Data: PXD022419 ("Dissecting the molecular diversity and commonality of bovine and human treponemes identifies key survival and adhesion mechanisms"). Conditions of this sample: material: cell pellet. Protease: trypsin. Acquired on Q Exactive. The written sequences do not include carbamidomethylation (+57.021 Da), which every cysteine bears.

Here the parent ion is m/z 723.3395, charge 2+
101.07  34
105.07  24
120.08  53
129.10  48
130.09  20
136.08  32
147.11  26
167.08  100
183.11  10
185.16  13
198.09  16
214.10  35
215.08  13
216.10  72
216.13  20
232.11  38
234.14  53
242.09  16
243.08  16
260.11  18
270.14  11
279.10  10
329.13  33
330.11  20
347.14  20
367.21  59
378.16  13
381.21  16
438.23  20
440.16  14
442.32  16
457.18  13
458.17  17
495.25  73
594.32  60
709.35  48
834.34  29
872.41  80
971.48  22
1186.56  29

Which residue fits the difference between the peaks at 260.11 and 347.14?
The interval measures 87.03 and matches serine (S), residue mass 87.03.

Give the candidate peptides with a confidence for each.
QMSQVYDVGGFSK
Conf.: 99%

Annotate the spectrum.
101.07 (a1); 120.08 (immonium F); 129.10 (y1-18); 130.09 (y1-17); 136.08 (immonium Y); 147.11 (y1); 198.09 (int. SQ-18); 216.10 (int. SQ); 216.13 (y2-18); 232.11 (a2); 234.14 (y2); 242.09 (b2-18); 243.08 (b2-17); 260.11 (b2); 279.10 (int. YD); 329.13 (b3-18); 330.11 (b3-17); 347.14 (b3); 378.16 (int. VYD); 381.21 (y3); 438.23 (y4); 457.18 (b4-18); 458.17 (b4-17); 495.25 (y5); 594.32 (y6); 709.35 (y7); 834.34 (b7-18); 872.41 (y8); 971.48 (y9); 1186.56 (y11)

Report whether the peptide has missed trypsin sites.
No missed sites.

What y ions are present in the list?
y1, y2, y3, y4, y5, y6, y7, y8, y9 and y11.

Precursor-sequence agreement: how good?
Calculated m/z: 723.3401; error: -0.8 ppm.

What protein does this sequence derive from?
Ig-like domain-containing protein (HMPREF9195_01375, A0AA87TGB8, Treponema medium), residues 84 to 96.